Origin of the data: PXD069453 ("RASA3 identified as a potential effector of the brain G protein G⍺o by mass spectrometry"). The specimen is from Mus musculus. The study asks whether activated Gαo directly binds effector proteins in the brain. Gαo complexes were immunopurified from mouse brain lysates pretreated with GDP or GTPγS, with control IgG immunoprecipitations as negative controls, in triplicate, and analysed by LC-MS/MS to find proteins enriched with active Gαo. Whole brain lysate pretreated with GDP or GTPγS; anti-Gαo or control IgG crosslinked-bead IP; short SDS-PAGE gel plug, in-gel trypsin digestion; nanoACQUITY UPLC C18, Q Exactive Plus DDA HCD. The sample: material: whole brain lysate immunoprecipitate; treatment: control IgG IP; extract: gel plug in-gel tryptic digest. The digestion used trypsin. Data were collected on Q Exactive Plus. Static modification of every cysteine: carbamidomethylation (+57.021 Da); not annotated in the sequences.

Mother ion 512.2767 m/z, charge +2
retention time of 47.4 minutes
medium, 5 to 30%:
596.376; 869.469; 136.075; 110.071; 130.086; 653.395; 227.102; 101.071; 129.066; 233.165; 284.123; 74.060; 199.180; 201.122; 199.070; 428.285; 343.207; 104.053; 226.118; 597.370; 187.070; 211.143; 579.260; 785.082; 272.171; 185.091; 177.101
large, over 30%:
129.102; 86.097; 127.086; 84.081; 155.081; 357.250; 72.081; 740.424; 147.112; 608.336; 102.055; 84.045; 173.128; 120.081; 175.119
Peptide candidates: {"GPESGPAAPLK": "secure"}
PTMs: none
Molecular formula: C45H74N12O15
Theoretical neutral mass: 1022.5397 Da
Bonds covered: 7 of 10
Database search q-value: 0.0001
Taxon: Mus musculus
Observed mass: 1022.539 Da
What each peak is:
- 84.05: imm(E-H2O)
- 84.08: imm(K-NH3)
- 86.10: imm(L/I)
- 102.06: imm(E)
- 127.09: a2
- 129.10: y1-H2O
- 130.09: y1-NH3
- 147.11: y1
- 155.08: b2
- 211.14: int PL
- 226.12: int GPA
- 227.10: int PE
- 284.12: b3
- 357.25: y3
- 428.29: y4
- 596.38: y6
- 653.40: y7
- 740.42: y8
- 869.47: y9